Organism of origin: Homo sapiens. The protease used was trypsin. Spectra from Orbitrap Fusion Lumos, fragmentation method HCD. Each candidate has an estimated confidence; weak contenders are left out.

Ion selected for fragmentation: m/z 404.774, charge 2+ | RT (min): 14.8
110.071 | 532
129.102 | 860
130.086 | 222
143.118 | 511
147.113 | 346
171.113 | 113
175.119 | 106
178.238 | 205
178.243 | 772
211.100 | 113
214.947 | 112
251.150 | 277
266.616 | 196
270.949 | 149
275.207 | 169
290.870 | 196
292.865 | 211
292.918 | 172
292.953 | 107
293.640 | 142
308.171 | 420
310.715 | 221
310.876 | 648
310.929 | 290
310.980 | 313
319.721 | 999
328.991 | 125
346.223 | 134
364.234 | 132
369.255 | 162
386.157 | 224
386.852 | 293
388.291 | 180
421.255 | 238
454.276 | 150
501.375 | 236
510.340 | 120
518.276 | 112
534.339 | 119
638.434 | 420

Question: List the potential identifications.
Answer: AVHLLKK - 0.99

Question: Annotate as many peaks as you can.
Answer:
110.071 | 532 Imm-H
129.102 | 860 y(1)-H2O
130.086 | 222 y(1)-NH3
143.118 | 511 a(2)
147.113 | 346 y(1)
171.113 | 113 b(2)
175.119 | 106 unknown
178.238 | 205 unknown
178.243 | 772 unknown
211.100 | 113 unknown
214.947 | 112 unknown
251.150 | 277 HL internal
266.616 | 196 unknown
270.949 | 149 unknown
275.207 | 169 y(2)
290.870 | 196 unknown
292.865 | 211 unknown
292.918 | 172 unknown
292.953 | 107 unknown
293.640 | 142 unknown
308.171 | 420 b(3)
310.715 | 221 unknown
310.876 | 648 unknown
310.929 | 290 unknown
310.980 | 313 unknown
319.721 | 999 y(5)++
328.991 | 125 unknown
346.223 | 134 unknown
364.234 | 132 HLL internal
369.255 | 162 y(6)++
386.157 | 224 unknown
386.852 | 293 unknown
388.291 | 180 y(3)
421.255 | 238 b(4)
454.276 | 150 unknown
501.375 | 236 y(4)
510.340 | 120 unknown
518.276 | 112 unknown
534.339 | 119 b(5)
638.434 | 420 y(5)

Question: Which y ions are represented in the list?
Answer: y1, y2, y3, y4, y5 and y6.